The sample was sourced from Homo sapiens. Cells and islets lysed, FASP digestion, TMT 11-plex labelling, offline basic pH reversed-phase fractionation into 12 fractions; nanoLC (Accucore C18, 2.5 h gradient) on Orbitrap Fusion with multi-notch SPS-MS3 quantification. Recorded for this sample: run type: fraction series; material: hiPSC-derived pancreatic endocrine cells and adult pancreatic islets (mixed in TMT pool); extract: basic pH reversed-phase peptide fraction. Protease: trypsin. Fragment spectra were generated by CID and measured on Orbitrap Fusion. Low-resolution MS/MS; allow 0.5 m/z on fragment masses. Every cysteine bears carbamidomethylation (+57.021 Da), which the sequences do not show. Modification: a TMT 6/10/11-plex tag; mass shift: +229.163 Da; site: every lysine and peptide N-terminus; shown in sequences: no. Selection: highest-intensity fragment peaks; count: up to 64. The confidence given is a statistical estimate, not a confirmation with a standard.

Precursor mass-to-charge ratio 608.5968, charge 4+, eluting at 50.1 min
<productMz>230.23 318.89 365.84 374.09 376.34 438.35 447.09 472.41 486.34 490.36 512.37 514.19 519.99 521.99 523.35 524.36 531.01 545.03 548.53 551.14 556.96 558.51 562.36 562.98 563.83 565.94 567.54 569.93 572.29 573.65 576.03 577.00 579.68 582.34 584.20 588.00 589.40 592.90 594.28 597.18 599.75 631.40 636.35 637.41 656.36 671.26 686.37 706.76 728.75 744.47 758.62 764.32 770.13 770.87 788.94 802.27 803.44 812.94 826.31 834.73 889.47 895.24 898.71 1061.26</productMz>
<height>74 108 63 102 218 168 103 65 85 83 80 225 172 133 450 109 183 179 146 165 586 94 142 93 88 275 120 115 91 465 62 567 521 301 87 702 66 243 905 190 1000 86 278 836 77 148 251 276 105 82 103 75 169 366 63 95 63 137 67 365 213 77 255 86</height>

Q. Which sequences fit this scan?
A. AHQNLSHIPLAQQQLM(ox)K (high)

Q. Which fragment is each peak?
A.
m/z 318.89: y3^2+
m/z 376.34: y1
m/z 438.35: b2
m/z 514.19: b12^3+
m/z 523.35: y2
m/z 524.36: y2 13C
m/z 556.96: b13^3+ or b8-18^2+
m/z 565.94: b8^2+
m/z 599.75: b14^3+
m/z 636.35: y3
m/z 637.41: b15^3+
m/z 671.26: b10^2+
m/z 686.37: b16^3+
m/z 706.76: b11^2+
m/z 764.32: y4
m/z 770.87: b12^2+
m/z 834.73: b13^2+
m/z 889.47: b14-18^2+
m/z 898.71: b14^2+

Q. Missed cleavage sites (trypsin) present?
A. None present.